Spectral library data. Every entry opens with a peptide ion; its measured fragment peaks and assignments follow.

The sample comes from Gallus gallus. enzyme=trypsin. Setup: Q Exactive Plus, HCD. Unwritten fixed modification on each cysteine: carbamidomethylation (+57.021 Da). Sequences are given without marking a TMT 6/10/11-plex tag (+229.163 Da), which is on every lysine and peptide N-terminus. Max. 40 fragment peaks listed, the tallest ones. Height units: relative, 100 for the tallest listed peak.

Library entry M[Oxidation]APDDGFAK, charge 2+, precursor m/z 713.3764
101.074 / 1.5,
175.123 / 3.1,
188.164 / 1.3,
230.174 / 15.1,
260.209 / 1.5,
285.213 / 2.9,
313.207 / 6.3,
356.249 / 3.0,
376.275 / 6.4 <y1>,
377.205 / 5.4 <b1>,
384.244 / 7.3 <b2-CH4SO>,
420.252 / 1.6,
447.312 / 4.2 <y2>,
448.244 / 3.3 <b2>,
464.232 / 1.4,
594.382 / 1.4 <y3>,
596.322 / 3.9 <b4-CH4SO>,
651.403 / 16.0 <y4>,
672.369 / 2.3,
680.865 / 9.5,
681.375 / 100.0 <precursor-CH4SO^2+>,
705.865 / 2.2,
711.350 / 10.6 <b5-CH4SO>,
766.429 / 5.6 <y5>,
775.346 / 2.1 <b5>,
861.432 / 1.5,
894.455 / 1.6,
915.433 / 1.4,
976.488 / 2.4,
978.508 / 11.6 <y7>,
979.491 / 1.3,
1049.543 / 5.7 <y8>,
1074.557 / 2.8,
1132.585 / 2.9,
1187.563 / 1.2,
1203.622 / 4.3,
1204.619 / 10.0,
1267.587 / 1.3,
1268.623 / 3.2,
1270.592 / 1.7
Certainty: 99%

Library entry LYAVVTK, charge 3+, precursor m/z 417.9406
110.071 / 4.5,
120.080 / 7.6,
136.076 / 6.0 <imm. Y>,
173.128 / 6.1 <int. VT-CO>,
173.150 / 2.2,
175.119 / 4.1,
175.156 / 2.7,
188.159 / 3.3,
201.123 / 3.4 <int. VT>,
207.112 / 2.5,
218.247 / 2.0,
229.166 / 2.1,
230.170 / 41.0 <whole tag>,
230.193 / 2.6,
239.163 / 2.3 <y2^2+>,
248.180 / 35.1,
315.259 / 11.1 <a1>,
325.214 / 2.8,
343.254 / 26.2 <b1>,
376.275 / 55.8 <y1>,
377.237 / 2.1,
385.257 / 2.8,
456.338 / 3.6,
459.310 / 3.2 <y2-H2O>,
476.319 / 5.0,
477.323 / 85.7 <y2>,
477.394 / 2.4,
487.306 / 7.0,
505.320 / 3.8,
506.317 / 51.8 <b2>,
513.357 / 2.8,
523.341 / 2.7,
549.357 / 15.4 <a3>,
558.376 / 6.1 <y3-H2O>,
576.394 / 25.2 <y3>,
577.353 / 100.0 <b3>,
617.357 / 2.4,
648.427 / 9.2 <a4>,
675.422 / 2.5,
676.422 / 38.4 <b4>
Certainty: 98%

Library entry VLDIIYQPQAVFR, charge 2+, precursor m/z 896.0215
120.080 / 8.6 <imm. F>,
136.075 / 14.0 <imm. Y>,
154.825 / 5.9,
175.118 / 25.5 <y1>,
175.156 / 6.2,
188.159 / 6.8,
226.118 / 15.2 <int. QP>,
230.169 / 72.3 <whole tag>,
289.162 / 9.9,
292.127 / 6.0 <int. YQ>,
297.156 / 20.7 <int. PQA>,
301.213 / 7.4,
301.241 / 34.9 <a1>,
322.184 / 5.7 <y2>,
329.238 / 57.8 <b1>,
385.416 / 5.9,
396.223 / 14.1 <int. PQAV>,
442.322 / 22.7 <b2>,
557.348 / 100.0 <b3>,
580.639 / 5.9,
670.429 / 33.6 <b4>,
700.375 / 12.0 <y6-NH3>,
717.403 / 22.5 <y6>,
783.512 / 45.5 <b5>,
845.469 / 11.6 <y7>,
926.099 / 6.0,
946.574 / 15.9 <b6>,
1008.521 / 24.0 <y8>,
1074.634 / 27.0 <b7>,
1121.596 / 24.0 <y9>,
1135.278 / 5.9,
1234.690 / 48.0 <y10>,
1349.712 / 20.4 <y11>,
1462.797 / 37.6 <y12>,
1561.861 / 12.5,
1616.868 / 7.8,
1632.885 / 14.4,
1633.930 / 35.4,
1634.900 / 32.5,
1635.878 / 15.8
Certainty: 99%

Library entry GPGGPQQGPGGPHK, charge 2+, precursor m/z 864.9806
175.120 / 27.2,
230.170 / 100.0 <whole tag>,
287.191 / 40.3 <b1>,
376.274 / 54.2 <y1>,
441.265 / 13.4 <b3>,
498.289 / 38.8 <b4>,
610.386 / 37.2 <y3>,
667.409 / 22.2 <y4>,
677.352 / 16.5 <b13^2+>,
686.351 / 23.3,
721.893 / 26.4 <y13^2+>,
723.398 / 32.0 <b6>,
740.418 / 12.3,
767.403 / 31.5,
768.405 / 78.4,
785.913 / 15.6,
799.398 / 20.2,
799.899 / 23.4,
800.403 / 79.1,
821.474 / 58.3 <y6>,
823.456 / 13.4 <a7>,
824.896 / 12.2,
832.394 / 41.9,
832.913 / 15.6,
841.977 / 13.5,
851.459 / 64.6 <b7>,
855.977 / 28.1 <precursor-H2O^2+>,
856.464 / 59.1 <precursor-NH3^2+>,
878.497 / 59.4 <y7>,
908.487 / 40.6 <b8>,
989.527 / 17.8 <y8-NH3>,
1062.539 / 18.0 <b10>,
1119.573 / 28.3 <b11>,
1353.685 / 12.6 <b13>,
1442.753 / 23.1 <y13>,
1499.787 / 22.2,
1500.765 / 12.5,
1554.805 / 18.3,
1570.826 / 28.7,
1571.827 / 91.7
Certainty: 99%

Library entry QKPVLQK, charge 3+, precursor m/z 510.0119
110.071 / 9.4,
136.075 / 7.3,
169.133 / 4.7,
173.149 / 3.8,
175.119 / 3.5,
175.156 / 6.4,
188.159 / 7.3,
197.128 / 4.4,
230.169 / 94.6 <whole tag>,
313.242 / 3.9,
330.233 / 12.1 <a1>,
344.248 / 32.4,
358.247 / 35.3 <b2^2+>,
375.253 / 4.8,
376.275 / 26.7 <y1>,
406.772 / 4.6 <b3^2+>,
442.309 / 25.2,
456.306 / 22.3 <b4^2+>,
486.322 / 4.3 <y2-H2O>,
487.308 / 5.1 <y2-NH3>,
498.850 / 6.4,
504.333 / 25.5 <y2>,
512.848 / 14.2 <b5^2+>,
557.360 / 5.1,
558.359 / 9.8,
576.877 / 10.3 <b6^2+>,
585.896 / 28.1 <y6^2+>,
617.416 / 23.3 <y3>,
649.929 / 14.8,
656.413 / 4.3,
676.936 / 4.6,
677.438 / 7.9,
685.448 / 32.5,
685.948 / 100.0,
715.484 / 6.8 <b2>,
813.536 / 40.3 <y5>,
1013.664 / 4.8,
1211.768 / 4.6,
1213.765 / 13.9,
1217.784 / 8.1
Certainty: 99%